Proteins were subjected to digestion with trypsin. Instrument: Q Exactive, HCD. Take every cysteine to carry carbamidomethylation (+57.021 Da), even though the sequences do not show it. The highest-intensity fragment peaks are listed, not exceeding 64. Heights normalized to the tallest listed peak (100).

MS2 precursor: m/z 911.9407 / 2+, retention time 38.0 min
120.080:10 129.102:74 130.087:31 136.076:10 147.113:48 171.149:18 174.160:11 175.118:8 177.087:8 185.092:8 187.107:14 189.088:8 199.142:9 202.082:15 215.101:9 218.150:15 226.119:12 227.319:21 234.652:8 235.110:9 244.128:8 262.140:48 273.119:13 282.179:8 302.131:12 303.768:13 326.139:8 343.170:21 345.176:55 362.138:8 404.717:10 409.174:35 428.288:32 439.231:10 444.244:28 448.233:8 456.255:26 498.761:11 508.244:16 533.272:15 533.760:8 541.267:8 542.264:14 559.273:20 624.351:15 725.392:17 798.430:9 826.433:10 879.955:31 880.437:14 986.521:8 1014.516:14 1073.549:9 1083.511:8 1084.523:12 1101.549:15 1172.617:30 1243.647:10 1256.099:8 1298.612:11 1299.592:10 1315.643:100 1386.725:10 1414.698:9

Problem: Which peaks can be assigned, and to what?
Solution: y1 at 147.113 | y2 at 262.140 | y3 at 409.174 | y4 at 508.244 | b3 at 343.170 | b4 at 456.255 | b6 at 624.351 | b7 at 725.392 | b8 at 826.433 | b10 at 1014.516 | b11 at 1101.549 | b13 at 1315.643 | b14 at 1414.698 | y1-H2O at 129.102 | y1-NH3 at 130.087 | y2-H2O at 244.128 | y3-CH4SO at 345.176 | y4-CH4SO at 444.244 | y5-CH4SO at 559.273 | b4-NH3 at 439.231 | b8-H2O++ at 404.717 | b9-H2O++ at 448.233 | b10-H2O++ at 498.761 | b11-NH3 at 1084.523 | b13-NH3 at 1298.612 | a10 at 986.521 | a11 at 1073.549 | a14 at 1386.725 | SV internal at 187.107 | TS internal at 189.088 | VD internal at 215.101 | LPA internal at 282.179 | SVD internal at 302.131 | DVM(ox) internal at 362.138

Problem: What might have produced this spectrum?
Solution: {"RGELPATTSTSVDVM(ox)DK": 0.90}

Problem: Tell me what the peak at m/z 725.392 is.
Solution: Identity of m/z 725.392: b7 - the first 7 residues (RGELPAT), charge 1+.